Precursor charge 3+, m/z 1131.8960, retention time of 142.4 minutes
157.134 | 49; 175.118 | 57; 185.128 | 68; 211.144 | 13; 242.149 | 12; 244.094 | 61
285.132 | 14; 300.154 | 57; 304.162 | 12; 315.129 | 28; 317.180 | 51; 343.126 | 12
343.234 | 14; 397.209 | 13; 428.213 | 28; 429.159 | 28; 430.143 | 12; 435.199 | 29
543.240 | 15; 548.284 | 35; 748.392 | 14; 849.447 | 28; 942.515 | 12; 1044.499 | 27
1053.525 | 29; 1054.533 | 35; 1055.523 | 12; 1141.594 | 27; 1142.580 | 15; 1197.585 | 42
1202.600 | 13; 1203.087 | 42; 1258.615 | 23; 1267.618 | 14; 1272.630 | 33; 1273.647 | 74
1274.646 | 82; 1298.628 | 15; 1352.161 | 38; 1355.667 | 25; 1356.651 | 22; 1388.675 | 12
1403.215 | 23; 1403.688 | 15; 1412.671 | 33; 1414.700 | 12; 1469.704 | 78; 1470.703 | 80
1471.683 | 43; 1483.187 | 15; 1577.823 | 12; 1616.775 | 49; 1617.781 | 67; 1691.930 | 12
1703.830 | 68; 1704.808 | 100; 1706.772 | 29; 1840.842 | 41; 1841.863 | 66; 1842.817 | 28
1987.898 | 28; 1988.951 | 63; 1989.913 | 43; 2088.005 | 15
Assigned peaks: 175.12 y1+, 304.16 y2+, 435.20 y3+, 548.28 y4+, 748.39 y6+, 849.45 y7+, 1053.53 y9+, 1197.59 y11+, 1298.63 y12+, 1355.67 y13+, 1412.67 y14+, 1469.70 y15+, 1616.78 y16+, 1703.83 y17+, 185.13 b2+, 1841.86 y18-H2O+, 1988.95 y19-H2O+, 1989.91 y19-NH3+, 1274.65 y24-NH3++, 1414.70 b28-H2O++, 157.13 a2+, 242.15 int(LQ), 1054.53 y9+ M+1, 1470.70 y15+ M+1, 1617.78 y16+ M+1
Sequences that fit:
- LAEQC[Carbamidomethyl]GGLQGFLIFRSFGGGTGSGFTSLLMER [highly likely]
Molecular formula: C150H233N41O45S2
Calculated monoisotopic mass: 3392.6646 Da
Cleavages seen: 15 of 31
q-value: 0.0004
Measured neutral mass: 3392.666 Da

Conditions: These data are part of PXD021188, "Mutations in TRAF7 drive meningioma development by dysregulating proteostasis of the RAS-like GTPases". Organism of origin: Homo sapiens. The study asks how loss of the E3 ubiquitin ligase TRAF7, mutated in meningioma, rewires the proteome of primary meningeal cells. These shotgun proteome runs likely compare TRAF7 knockdown (shTRAF7) with GFP control knockdown (shGFP), in triplicate. The proteins had been digested by trypsin. Acquisition instrument: Q Exactive HF.